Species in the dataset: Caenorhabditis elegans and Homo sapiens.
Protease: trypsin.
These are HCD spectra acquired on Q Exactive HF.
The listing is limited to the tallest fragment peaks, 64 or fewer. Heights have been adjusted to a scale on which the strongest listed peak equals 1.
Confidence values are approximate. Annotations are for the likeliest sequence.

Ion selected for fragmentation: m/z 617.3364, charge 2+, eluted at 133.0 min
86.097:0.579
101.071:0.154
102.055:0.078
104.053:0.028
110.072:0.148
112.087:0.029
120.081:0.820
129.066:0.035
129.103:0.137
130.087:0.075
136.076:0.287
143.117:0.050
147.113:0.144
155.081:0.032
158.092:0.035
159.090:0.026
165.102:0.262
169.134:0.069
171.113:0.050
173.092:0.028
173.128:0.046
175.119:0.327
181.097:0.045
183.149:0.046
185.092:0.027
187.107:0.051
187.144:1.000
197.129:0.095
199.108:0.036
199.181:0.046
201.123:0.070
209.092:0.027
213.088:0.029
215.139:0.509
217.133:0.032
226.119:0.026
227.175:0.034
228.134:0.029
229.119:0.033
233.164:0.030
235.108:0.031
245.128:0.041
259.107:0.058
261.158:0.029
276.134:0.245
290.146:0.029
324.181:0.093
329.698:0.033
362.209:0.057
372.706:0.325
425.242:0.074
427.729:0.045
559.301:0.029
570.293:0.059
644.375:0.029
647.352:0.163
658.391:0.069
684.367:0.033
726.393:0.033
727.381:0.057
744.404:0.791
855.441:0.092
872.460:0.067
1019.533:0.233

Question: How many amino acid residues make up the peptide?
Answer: Length: 10 residues.

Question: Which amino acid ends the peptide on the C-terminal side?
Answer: R, that is, arginine.

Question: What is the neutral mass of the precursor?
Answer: First m/z − 1.00728, then × 2: 1232.658 Da.

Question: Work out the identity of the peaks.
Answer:
* 175.119 = y1+
* 290.146 = y2+
* 647.352 = y5+
* 324.181 = y5++
* 744.404 = y6+
* 372.706 = y6++
* 872.460 = y7+
* 1019.533 = y8+
* 215.139 = b2+
* 362.209 = b3+
* 684.367 = b6+
* 158.092 = y1-NH3+
* 726.393 = y6-H2O+
* 727.381 = y6-NH3+
* 855.441 = y7-NH3+
* 427.729 = y7-H2O++
* 197.129 = b2-H2O+
* 570.293 = b5-NH3+
* 187.144 = a2+
* 201.123 = int ID-CO
* 217.133 = int PF-CO
* 226.119 = int QP
* 229.119 = int ID
* 233.164 = int IF-CO
* 245.128 = int PF
* 261.158 = int IF
* 276.134 = int FQ
* 86.097 = immonium L/I
* 101.071 = immonium Q
* 112.087 = immonium R-NH3
* 120.081 = immonium F

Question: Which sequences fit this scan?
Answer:
1) TIFQPPFIDR (near certain)

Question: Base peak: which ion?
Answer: m/z 187.144 represents a2+, namely the first 2 residues (TI), charge 1+, minus CO.

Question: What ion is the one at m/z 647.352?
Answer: The identity of the m/z 647.352 peak is y5+: the last 5 residues (PFIDR), charge 1+.

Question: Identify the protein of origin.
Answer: t-SNARE coiled-coil homology domain-containing protein (syx-18, O76413, Caenorhabditis elegans), residues 2 to 11.